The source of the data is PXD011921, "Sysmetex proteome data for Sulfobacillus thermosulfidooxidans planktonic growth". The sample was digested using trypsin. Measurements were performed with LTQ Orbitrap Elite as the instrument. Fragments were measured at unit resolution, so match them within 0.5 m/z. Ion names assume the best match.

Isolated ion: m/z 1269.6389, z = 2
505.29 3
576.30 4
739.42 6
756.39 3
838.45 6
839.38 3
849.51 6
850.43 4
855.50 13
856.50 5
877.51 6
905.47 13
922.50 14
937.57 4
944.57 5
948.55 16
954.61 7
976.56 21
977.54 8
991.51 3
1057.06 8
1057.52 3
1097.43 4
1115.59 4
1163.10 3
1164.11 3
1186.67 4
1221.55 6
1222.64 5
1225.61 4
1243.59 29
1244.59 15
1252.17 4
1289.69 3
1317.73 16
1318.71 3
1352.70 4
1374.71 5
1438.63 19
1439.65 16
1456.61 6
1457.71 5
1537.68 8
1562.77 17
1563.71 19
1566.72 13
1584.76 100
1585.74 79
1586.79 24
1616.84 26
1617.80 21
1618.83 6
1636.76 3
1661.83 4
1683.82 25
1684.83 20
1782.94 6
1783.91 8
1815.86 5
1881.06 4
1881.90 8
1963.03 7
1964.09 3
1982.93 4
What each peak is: none
Proposed peptides: none found